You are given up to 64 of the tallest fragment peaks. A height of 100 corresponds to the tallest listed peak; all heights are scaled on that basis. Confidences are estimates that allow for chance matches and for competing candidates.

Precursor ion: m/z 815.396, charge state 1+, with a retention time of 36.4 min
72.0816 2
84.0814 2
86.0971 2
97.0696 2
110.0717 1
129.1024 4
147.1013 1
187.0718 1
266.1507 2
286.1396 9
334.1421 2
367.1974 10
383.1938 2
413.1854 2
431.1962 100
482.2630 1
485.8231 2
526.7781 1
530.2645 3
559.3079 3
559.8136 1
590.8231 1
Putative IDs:
1) GEVVPPAM[Oxidation] (0.99)
Theoretical neutral mass: 814.3895 Da; Intensity explained: 85%; Bond coverage: 4 of 7; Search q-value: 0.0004; Source protein: MICOS complex subunit MIC13 (MICOS13, Q5XKP0); Taxon: Homo sapiens; Order not fixed by the main ion series: G1-E2, P6-M8
Annotation:
imm(V) 72.0816
b2 187.0718
PPA internal 266.1507
b3 286.1396
y3 334.1421
b4-H2O 367.1974
y4-H2O 413.1854
y4 431.1962
b5 482.2630
y5 530.2645

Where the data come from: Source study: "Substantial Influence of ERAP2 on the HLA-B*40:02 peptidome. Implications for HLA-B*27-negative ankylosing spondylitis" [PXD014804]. Sample species: Homo sapiens. The sample: strain: HMy2.C1R transfected with HLA-B*40:02; material: B lymphoblastoid cells; extract: HLA class I-bound peptides (W6/32 immunoaffinity, acid elution). Measurement was carried out with no protease digestion. Fragmentation was carried out by HCD, with Q Exactive as the instrument.